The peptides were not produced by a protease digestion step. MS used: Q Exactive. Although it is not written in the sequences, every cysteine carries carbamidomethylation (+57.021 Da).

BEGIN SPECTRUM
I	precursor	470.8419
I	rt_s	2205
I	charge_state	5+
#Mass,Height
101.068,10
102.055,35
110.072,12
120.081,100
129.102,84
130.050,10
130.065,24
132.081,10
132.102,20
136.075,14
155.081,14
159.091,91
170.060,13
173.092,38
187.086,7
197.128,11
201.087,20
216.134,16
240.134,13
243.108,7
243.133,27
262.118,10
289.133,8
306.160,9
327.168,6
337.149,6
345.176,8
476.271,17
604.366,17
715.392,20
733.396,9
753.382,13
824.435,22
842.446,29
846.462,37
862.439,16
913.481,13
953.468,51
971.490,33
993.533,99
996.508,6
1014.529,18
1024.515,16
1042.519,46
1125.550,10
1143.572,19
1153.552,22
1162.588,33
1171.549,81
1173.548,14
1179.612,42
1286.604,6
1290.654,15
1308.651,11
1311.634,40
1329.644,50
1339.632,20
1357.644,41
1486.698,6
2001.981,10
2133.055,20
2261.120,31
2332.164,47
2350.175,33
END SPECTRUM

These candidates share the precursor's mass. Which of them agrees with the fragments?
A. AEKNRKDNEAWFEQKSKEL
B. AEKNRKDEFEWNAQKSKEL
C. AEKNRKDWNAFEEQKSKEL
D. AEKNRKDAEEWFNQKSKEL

D - AEKNRKDAEEWFNQKSKEL.

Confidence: confident, 98%
Labelled peaks: 102.055 Imm-E, 120.081 Imm-F, 132.102 y1, 159.091 Imm-W, 173.092 a2, 201.087 b2, 216.134 KS internal, 243.108 NQ internal, 243.133 y2-H2O, 262.118 FN internal, 327.168 SKE-H2O internal, 345.176 SKE internal, 476.271 y4, 604.366 y5, 715.392 y6-NH3, 824.435 b7-H2O, 842.446 b7, 846.462 y7, 913.481 b8, 993.533 y8, 1014.529 a9, 1024.515 b9-H2O, 1042.519 b9, 1143.572 a10, 1153.552 b10-H2O, 1162.588 y9-NH3, 1171.549 b10, 1179.612 y9, 1290.654 y10-H2O, 1308.651 y10, 1329.644 a11, 1339.632 b11-H2O, 1357.644 b11, 1486.698 b12-H2O, 2133.055 y17-NH3, 2261.120 y18-H2O, 2350.175 prec